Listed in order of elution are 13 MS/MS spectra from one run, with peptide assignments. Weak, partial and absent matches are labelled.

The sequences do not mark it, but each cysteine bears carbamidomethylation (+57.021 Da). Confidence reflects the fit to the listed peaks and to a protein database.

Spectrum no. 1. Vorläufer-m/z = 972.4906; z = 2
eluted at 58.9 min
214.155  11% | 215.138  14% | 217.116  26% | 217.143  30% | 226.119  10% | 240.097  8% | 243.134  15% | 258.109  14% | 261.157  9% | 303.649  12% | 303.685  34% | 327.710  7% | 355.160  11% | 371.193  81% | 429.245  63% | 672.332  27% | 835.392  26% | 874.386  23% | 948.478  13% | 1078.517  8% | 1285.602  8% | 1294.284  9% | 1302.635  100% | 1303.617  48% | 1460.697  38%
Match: IEQIGTPQELYNEPANK, probability 0.99
Monoisotopic mass: 1942.9636 Da | Cleavages seen: 9 of 16 | Protein match: Sn-glycerol-3-phosphate ABC transporter ATP-binding protein UgpC (ugpC, A0AAX1K3J9) | Protein's organism: Streptococcus mutans | Measured neutral mass: 1942.967 Da
Explained peaks: a2 at 215.138 | internal-PQ at 226.119 | internal-EQ-H2O at 240.097 | b2 at 243.134 | internal-EQ at 258.109 | y2 at 261.157 | internal-PQE at 355.160 | b3 at 371.193 | y4 at 429.245 | y6 at 672.332 | y7 at 835.392 | y8 at 948.478 | y11-NH3 at 1285.602 | y11 at 1302.635 | y13 at 1460.697

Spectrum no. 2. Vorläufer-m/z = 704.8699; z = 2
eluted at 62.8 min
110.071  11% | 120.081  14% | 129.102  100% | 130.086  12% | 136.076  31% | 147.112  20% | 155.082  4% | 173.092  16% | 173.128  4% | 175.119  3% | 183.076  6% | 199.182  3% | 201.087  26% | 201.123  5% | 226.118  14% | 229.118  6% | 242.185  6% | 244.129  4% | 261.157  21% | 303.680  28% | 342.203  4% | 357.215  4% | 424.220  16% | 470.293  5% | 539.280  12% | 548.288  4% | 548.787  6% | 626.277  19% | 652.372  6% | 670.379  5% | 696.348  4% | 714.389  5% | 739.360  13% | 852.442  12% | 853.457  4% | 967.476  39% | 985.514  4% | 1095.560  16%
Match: EALKDLISDYNK, probability 0.99
Monoisotopic mass: 1407.7246 Da | Cleavages seen: 9 of 11 | Measured neutral mass: 1407.725 Da
Explained peaks: y1-H2O at 129.102 | y1-NH3 at 130.086 | imm(Y) at 136.076 | y1 at 147.112 | a2 at 173.092 | internal-IS-CO at 173.128 | b2-H2O at 183.076 | b2 at 201.087 | internal-IS at 201.123 | internal-DL at 229.118 | internal-LK at 242.185 | y2-NH3 at 244.129 | y2 at 261.157 | internal-DLI at 342.203 | internal-LKD at 357.215 | y3 at 424.220 | b5-H2O at 539.280 | y9++ at 548.288 | y5 at 626.277 | b6-H2O at 652.372 | b6 at 670.379 | precursor-NH3++ at 696.348 | y6 at 739.360 | y7 at 852.442 | b8-NH3 at 853.457 | y8 at 967.476 | b9 at 985.514 | y9 at 1095.560

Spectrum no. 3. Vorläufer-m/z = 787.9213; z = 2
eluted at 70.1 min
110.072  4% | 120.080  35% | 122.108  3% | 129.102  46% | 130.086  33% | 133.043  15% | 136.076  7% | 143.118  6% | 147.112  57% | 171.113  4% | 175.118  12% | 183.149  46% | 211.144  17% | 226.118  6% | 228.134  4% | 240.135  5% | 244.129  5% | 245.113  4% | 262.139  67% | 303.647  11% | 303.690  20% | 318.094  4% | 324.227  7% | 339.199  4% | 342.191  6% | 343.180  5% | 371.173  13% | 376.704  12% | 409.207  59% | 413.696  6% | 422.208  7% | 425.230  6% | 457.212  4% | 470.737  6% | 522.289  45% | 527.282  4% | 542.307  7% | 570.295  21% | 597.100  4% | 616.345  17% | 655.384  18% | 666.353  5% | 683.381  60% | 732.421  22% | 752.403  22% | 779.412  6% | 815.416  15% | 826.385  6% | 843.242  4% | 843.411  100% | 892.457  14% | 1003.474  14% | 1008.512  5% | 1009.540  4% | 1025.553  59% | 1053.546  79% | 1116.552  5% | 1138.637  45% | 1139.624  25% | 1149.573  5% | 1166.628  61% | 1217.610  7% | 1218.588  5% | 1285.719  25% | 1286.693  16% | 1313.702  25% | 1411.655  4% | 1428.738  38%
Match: REGNLICPILFDK, probability 0.99
Monoisotopic mass: 1573.8286 Da | Cleavages seen: 9 of 12 | Protein match: NADP-dependent glyceraldehyde-3-phosphate dehydrogenase (gapN, Q59931) | Protein's organism: Streptococcus mutans | Measured neutral mass: 1573.828 Da
Explained peaks: imm(F) at 120.080 | y1-H2O at 129.102 | y1-NH3 at 130.086 | imm(C(cam)) at 133.043 | y1 at 147.112 | internal-PI-CO at 183.149 | internal-PI at 211.144 | internal-NL at 228.134 | y2-H2O at 244.129 | y2-NH3 at 245.113 | y2 at 262.139 | internal-PIL at 324.227 | b6++ at 342.191 | internal-ICP at 371.173 | y3 at 409.207 | b7-NH3++ at 413.696 | b7++ at 422.208 | b4 at 457.212 | b8++ at 470.737 | y4 at 522.289 | b9++ at 527.282 | b5 at 570.295 | a6 at 655.384 | b6-NH3 at 666.353 | b6 at 683.381 | y6 at 732.421 | precursor-NH3++ at 779.412 | a7 at 815.416 | b7-NH3 at 826.385 | b7 at 843.411 | y7 at 892.457 | a9 at 1025.553 | b9 at 1053.546 | a10 at 1138.637 | b10 at 1166.628 | b11 at 1313.702 | b12 at 1428.738

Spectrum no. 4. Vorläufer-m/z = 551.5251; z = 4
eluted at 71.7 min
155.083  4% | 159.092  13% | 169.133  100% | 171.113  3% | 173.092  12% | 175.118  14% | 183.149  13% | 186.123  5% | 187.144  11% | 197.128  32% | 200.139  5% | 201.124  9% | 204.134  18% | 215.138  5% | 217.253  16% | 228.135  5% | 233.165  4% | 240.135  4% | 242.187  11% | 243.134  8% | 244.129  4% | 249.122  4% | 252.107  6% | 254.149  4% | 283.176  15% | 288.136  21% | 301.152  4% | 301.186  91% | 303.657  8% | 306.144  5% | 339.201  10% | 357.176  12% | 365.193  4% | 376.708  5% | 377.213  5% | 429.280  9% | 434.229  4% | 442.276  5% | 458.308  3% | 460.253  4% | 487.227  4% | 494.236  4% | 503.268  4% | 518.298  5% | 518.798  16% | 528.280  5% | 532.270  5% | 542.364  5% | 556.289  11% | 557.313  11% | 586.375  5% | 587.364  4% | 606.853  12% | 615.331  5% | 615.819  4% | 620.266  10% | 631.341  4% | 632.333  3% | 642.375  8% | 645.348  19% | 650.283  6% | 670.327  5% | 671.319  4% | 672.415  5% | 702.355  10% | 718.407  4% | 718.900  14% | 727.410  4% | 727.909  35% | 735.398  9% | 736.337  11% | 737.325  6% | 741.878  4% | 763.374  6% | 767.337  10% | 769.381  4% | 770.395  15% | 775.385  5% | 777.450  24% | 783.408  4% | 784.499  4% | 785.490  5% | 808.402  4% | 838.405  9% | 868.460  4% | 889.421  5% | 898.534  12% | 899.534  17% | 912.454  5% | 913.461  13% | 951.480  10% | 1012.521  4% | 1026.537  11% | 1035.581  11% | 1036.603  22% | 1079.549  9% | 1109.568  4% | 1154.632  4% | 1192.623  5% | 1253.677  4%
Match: KMSTGDFFPLQINYEEKR, probability 0.90
Monoisotopic mass: 2202.0779 Da | Cleavages seen: 8 of 17 | Protein match: Polyribonucleotide nucleotidyltransferase (pnp, Q8DWB2) | Protein's organism: Streptococcus mutans | Measured neutral mass: 2202.071 Da
Explained peaks: y1 at 175.118 | b5-H2O at 487.227 | b6 at 620.266 | y10++ at 645.348 | b7 at 767.337 | y12-H2O++ at 783.408 | y6 at 838.405 | y7 at 951.480 | y8 at 1079.549 | y9 at 1192.623

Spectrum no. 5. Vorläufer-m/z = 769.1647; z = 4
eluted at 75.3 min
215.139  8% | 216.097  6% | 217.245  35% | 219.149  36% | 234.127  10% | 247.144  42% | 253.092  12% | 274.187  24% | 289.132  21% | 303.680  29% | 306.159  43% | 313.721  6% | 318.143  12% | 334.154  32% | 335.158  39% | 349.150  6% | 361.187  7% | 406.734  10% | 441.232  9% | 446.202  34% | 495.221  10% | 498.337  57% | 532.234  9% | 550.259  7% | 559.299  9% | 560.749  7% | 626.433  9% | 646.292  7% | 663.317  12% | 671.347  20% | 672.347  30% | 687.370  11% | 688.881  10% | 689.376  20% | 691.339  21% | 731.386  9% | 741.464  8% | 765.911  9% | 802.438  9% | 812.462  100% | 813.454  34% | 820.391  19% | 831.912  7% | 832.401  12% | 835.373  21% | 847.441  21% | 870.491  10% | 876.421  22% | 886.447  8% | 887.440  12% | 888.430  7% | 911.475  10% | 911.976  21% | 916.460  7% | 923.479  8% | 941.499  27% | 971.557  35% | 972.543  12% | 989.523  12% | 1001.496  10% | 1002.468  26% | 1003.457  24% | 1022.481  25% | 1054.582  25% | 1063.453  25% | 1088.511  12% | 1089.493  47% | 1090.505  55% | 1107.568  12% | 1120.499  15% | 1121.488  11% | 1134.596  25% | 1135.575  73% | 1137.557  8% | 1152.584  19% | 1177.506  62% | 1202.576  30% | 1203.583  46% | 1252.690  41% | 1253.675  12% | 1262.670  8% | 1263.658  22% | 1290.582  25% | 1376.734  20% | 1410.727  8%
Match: RVSSFNETTIKIPGYQPTIEPNNLQVK, probability 0.90
Monoisotopic mass: 3072.6244 Da | Cleavages seen: 12 of 26 | Protein match: Acetolactate synthase (IGS65_006660, A0AAX1K113) | Protein's organism: Streptococcus mutans | Measured neutral mass: 3072.630 Da
Explained peaks: internal-PGY at 318.143 | internal-SFN at 349.150 | y7++ at 406.734 | internal-PTIE at 441.232 | internal-PGYQ at 446.202 | b5-H2O at 559.299 | b12++ at 688.881 | b6 at 691.339 | b14++ at 765.911 | y7 at 812.462 | b7 at 820.391 | b15++ at 847.441 | b16++ at 911.475 | b16++ 13C at 911.976 | y8-H2O at 923.479 | y8 at 941.499 | b9 at 1022.481 | y9 at 1054.582 | a10 at 1107.568 | b10 at 1135.575 | y11 at 1252.690 | b11 at 1263.658 | b12 at 1376.734

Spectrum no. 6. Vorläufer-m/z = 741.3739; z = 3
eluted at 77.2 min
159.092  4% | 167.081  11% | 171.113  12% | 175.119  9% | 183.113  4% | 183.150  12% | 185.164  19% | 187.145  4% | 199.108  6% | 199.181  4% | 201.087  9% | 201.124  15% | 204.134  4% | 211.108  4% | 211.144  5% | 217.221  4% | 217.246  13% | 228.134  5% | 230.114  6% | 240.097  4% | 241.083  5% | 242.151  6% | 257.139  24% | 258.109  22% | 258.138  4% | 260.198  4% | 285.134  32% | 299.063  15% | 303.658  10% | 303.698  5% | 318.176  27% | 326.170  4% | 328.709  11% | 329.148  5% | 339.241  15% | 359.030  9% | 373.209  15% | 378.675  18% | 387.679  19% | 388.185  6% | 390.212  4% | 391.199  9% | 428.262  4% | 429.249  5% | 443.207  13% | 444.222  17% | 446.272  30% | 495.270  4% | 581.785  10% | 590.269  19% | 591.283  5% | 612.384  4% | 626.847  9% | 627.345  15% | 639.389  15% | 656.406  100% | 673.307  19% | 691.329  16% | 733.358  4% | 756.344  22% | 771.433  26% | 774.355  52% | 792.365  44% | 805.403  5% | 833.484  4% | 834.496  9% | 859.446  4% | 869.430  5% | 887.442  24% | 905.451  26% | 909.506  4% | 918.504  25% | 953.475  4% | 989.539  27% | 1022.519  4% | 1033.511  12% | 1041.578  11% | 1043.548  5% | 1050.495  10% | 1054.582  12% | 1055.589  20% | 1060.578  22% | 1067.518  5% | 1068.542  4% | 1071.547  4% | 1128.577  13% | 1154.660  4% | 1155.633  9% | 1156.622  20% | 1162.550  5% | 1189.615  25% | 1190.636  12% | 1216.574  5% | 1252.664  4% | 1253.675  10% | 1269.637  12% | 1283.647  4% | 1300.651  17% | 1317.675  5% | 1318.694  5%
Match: HFSAFTTIQEAAFDPIKNGK, probability 0.90
Monoisotopic mass: 2221.1168 Da | Cleavages seen: 14 of 19 | Protein match: DEAD/DEAH box helicase (IGS65_001650, A0AAX1K342) | Protein's organism: Streptococcus mutans | Measured neutral mass: 2221.100 Da
Explained peaks: internal-PI-CO at 183.150 | internal-EA at 201.087 | y2 at 204.134 | internal-PI at 211.144 | internal-QE-CO at 230.114 | internal-QE-H2O at 240.097 | internal-IQ at 242.151 | a2 at 257.139 | internal-QE at 258.109 | b2 at 285.134 | y3 at 318.176 | internal-DPI at 326.170 | y6++ at 328.709 | internal-PIK at 339.241 | b7-H2O++ at 387.679 | y4-H2O at 428.262 | y4-NH3 at 429.249 | b4 at 443.207 | b8-H2O++ at 444.222 | y4 at 446.272 | y9++ at 495.270 | b10++ at 581.785 | b5 at 590.269 | y6-NH3 at 639.389 | y6 at 656.406 | b6-H2O at 673.307 | y7 at 771.433 | b7-H2O at 774.355 | b7 at 792.365 | b8-H2O at 887.442 | b8 at 905.451 | y8 at 918.504 | y9 at 989.539 | b9 at 1033.511 | y10-NH3 at 1043.548 | y10 at 1060.578 | b10 at 1162.550 | y11 at 1189.615 | b11-NH3 at 1216.574 | y12-NH3 at 1300.651 | y12 at 1317.675

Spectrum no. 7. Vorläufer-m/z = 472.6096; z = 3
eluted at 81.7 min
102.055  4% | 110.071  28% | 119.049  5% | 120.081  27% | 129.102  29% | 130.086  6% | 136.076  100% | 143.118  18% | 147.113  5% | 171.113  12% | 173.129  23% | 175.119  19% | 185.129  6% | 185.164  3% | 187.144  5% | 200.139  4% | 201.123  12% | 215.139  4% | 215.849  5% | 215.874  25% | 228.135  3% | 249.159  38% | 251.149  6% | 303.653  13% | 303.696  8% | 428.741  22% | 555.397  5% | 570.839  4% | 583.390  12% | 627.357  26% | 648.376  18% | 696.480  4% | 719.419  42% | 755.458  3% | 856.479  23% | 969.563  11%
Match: YIAVLHAFNLVR, probability 0.90
Monoisotopic mass: 1414.8085 Da | Cleavages seen: 5 of 11 | Protein match: Putative competence-damage inducible protein (cinA, Q8DRX2) | Protein's organism: Streptococcus mutans | Measured neutral mass: 1414.807 Da
Explained peaks: imm(H) at 110.071 | imm(F) at 120.081 | imm(Y) at 136.076 | internal-AV-CO at 143.118 | internal-AV at 171.113 | y1 at 175.119 | internal-IA at 185.129 | internal-NL-CO at 200.139 | internal-NL at 228.135 | a2 at 249.159 | internal-LH at 251.149 | y7++ at 428.741 | y5 at 648.376 | y6 at 719.419 | y7 at 856.479 | y8 at 969.563

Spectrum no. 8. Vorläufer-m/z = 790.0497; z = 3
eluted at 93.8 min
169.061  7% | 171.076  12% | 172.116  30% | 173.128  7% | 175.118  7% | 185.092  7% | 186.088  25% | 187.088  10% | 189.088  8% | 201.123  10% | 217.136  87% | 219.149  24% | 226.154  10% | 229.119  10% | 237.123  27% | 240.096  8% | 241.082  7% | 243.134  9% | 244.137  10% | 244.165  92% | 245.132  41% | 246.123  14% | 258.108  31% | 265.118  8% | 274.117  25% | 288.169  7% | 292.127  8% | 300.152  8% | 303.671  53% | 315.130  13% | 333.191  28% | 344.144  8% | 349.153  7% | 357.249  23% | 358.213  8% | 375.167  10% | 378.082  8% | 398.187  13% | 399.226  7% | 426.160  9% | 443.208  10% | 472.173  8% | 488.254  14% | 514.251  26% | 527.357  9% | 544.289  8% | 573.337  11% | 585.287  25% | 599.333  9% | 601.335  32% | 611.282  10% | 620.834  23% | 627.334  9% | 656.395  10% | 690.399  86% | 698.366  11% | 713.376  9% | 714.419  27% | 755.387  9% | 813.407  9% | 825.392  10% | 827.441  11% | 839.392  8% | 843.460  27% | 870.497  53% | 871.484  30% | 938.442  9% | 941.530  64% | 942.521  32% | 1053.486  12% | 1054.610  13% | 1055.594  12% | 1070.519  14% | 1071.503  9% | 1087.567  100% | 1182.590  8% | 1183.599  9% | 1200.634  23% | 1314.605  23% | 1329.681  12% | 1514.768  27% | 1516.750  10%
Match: TSSWTYQGQELPYHPFLWK, probability 0.90
Monoisotopic mass: 2367.1324 Da | Cleavages seen: 8 of 18 | Protein match: Acyl-CoA thioesterase/BAAT N-terminal domain-containing protein (IGS65_004830, A0AAX1K623) | Protein's organism: Streptococcus mutans | Measured neutral mass: 2367.127 Da
Explained peaks: b2-H2O at 171.076 | b2 at 189.088 | b3-H2O at 258.108 | internal-GQE at 315.130 | y2 at 333.191 | internal-PFL at 358.213 | internal-SWT at 375.167 | y8++ at 544.289 | y5 at 690.399 | internal-PYHPFL at 755.387 | y13-NH3++ at 813.407 | y6 at 827.441 | y8 at 1087.567 | y9 at 1200.634 | y10 at 1329.681 | y12 at 1514.768
Further peaks fit a co-eluting peptide: MIDKILENQNDLADVEVALPK (3+, m/z 790.08): y2 at 244.165 | b2 at 245.132 | y3 at 357.249 | b4 at 488.254 | y5 at 527.357 | b5 at 601.335 | y6 at 656.395 | b6 at 714.419 | b7 at 843.460 | y9 at 941.530 | y10 at 1054.610

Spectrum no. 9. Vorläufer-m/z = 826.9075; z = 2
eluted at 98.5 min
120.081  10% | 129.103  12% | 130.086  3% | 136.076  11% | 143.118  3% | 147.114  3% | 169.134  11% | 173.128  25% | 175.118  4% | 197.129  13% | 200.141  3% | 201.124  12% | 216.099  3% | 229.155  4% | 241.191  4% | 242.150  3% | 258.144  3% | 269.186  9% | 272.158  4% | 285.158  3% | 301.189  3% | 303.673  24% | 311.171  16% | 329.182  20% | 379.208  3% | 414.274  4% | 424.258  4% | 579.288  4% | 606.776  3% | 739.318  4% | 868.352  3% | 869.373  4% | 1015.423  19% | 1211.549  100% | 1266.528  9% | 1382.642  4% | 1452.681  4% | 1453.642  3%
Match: SIAGLPVFECAEFGR, probability 0.99
Monoisotopic mass: 1651.8028 Da | Cleavages seen: 10 of 14 | Protein match: ATP-binding protein (SMU_683, Q8DV33) | Protein's organism: Streptococcus mutans | Measured neutral mass: 1651.800 Da
Explained peaks: imm(F) at 120.081 | internal-PV-CO at 169.134 | a2 at 173.128 | y1 at 175.118 | internal-PV at 197.129 | b2 at 201.124 | internal-IAG at 242.150 | b3 at 272.158 | a4 at 301.189 | b4-H2O at 311.171 | b4 at 329.182 | y3 at 379.208 | b5-H2O at 424.258 | y5 at 579.288 | y6 at 739.318 | y7 at 868.352 | y8 at 1015.423 | y10 at 1211.549 | y13 at 1452.681

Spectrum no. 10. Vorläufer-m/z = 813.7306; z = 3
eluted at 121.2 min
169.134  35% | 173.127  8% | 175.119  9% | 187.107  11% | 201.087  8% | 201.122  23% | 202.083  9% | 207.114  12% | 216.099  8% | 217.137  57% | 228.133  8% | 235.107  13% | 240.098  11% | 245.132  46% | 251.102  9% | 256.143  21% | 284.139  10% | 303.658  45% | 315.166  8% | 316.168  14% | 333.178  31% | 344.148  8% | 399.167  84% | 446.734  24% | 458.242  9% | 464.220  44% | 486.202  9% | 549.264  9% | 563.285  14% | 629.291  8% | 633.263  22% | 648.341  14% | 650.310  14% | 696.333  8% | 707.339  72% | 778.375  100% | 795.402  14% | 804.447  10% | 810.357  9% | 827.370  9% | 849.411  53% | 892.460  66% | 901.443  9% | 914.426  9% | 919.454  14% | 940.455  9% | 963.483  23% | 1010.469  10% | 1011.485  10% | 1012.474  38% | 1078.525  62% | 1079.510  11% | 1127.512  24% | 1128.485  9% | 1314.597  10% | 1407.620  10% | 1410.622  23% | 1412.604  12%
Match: QFSIIDTGGIDDVDAPFMEQIK, probability 0.90
Monoisotopic mass: 2438.1675 Da | Cleavages seen: 6 of 21 | Protein match: GTPase Der (der, Q8DS90) | Protein's organism: Streptococcus mutans | Measured neutral mass: 2438.170 Da
Explained peaks: internal-TGG at 216.099 | internal-GGI at 228.133 | internal-APF at 316.168 | internal-IDD at 344.148 | y7++ at 446.734 | b4-H2O at 458.242 | y5 at 648.341 | y6-NH3 at 778.375 | y6 at 795.402 | y7 at 892.460 | b9-H2O at 901.443 | b9 at 919.454 | y8 at 963.483 | y9 at 1078.525

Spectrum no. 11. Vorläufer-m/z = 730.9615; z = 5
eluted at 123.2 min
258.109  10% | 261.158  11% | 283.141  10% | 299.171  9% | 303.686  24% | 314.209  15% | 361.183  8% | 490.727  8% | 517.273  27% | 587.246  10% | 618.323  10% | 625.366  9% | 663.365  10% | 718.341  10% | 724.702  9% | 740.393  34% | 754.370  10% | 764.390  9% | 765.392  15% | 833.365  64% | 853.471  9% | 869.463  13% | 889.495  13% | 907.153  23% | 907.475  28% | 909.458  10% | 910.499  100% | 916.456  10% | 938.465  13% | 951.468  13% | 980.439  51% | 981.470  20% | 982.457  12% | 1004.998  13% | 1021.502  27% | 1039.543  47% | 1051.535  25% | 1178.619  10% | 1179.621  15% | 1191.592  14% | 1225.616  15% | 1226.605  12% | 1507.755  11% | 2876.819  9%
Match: AM(+15.99)VETGIDFLAAGIGNIHGPYPANWEGLDLDHLK, probability 0.90
Monoisotopic mass: 3649.7875 Da | Cleavages seen: 11 of 33 | Protein match: Fructose-bisphosphate aldolase (fba, Q9ZES7) | Protein's organism: Streptococcus mutans | Measured neutral mass: 3649.771 Da
Explained peaks: internal-FL at 261.158 | internal-PAN at 283.141 | internal-AGIG at 299.171 | b6-H2O at 587.246 | y5 at 625.366 | b7 at 718.341 | y6 at 740.393 | y13++ at 754.370 | b8 at 833.365 | y7 at 853.471 | y8 at 910.499 | b9 at 980.439 | y17++ at 981.470 | y9 at 1039.543 | y10 at 1225.616 | y13 at 1507.755
Further peaks fit a co-eluting peptide: TVLIQELIHNIAQEHGGISVFTGVGER (4+, m/z 730.14): b3 at 314.209 | y3 at 361.183 | y5 at 517.273 | y6 at 618.323 | y7 at 765.392 | y12 at 1178.619

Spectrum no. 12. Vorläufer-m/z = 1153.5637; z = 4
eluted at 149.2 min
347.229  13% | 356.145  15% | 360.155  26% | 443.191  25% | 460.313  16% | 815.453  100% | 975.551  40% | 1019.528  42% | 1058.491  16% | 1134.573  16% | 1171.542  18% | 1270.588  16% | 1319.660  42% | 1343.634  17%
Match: LEEVSLGKDTMTGHWEIMGLNITEPFDTFWNGFPEEIISK, probability 0.60
Measured neutral mass: 4610.226 Da
Explained peaks: y3 at 347.229 | internal-PEE at 356.145 | internal-PFD at 360.155 | y4 at 460.313 | y7 at 815.453 | y9 at 1019.528 | b21++ at 1171.542 | y11 at 1319.660 | b13-H2O at 1343.634

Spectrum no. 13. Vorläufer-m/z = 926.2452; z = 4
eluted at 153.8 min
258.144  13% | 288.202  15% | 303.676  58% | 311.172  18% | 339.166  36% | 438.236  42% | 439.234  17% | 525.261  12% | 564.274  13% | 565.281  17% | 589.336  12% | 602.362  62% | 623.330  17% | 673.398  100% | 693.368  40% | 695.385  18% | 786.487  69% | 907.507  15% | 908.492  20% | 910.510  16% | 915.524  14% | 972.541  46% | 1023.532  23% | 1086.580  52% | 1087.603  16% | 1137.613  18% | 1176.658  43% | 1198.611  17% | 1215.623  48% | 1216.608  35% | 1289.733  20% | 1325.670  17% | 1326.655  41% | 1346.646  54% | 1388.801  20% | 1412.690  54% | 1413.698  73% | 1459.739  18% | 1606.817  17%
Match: LGSPLARPIVDGLVSDQLTYFLMENGELASNLIR, probability 0.90
Monoisotopic mass: 3700.9498 Da | Cleavages seen: 15 of 33 | Protein match: DNA topoisomerase 4 subunit B (parE, A0AAX1K4A9) | Protein's organism: Streptococcus mutans | Measured neutral mass: 3700.952 Da
Explained peaks: b3 at 258.144 | y2 at 288.202 | y5 at 602.362 | y6 at 673.398 | y7 at 786.487 | b18-H2O++ at 907.507 | y8 at 915.524 | y9 at 972.541 | y10 at 1086.580 | b12 at 1176.658 | y11-NH3 at 1198.611 | y11 at 1215.623 | b13 at 1289.733 | y12 at 1346.646 | b14 at 1388.801 | y13 at 1459.739 | y14 at 1606.817

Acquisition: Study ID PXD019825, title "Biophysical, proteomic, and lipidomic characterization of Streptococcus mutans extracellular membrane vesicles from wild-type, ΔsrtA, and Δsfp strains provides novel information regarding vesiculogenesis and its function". The sample originates from Streptococcus mutans serotype C. Conditions of this sample: material: cytoplasmic membrane; medium: Terleckyj defined medium; genotype: wild type. The enzyme used for digestion was trypsin. Which instrument? Q Exactive HF.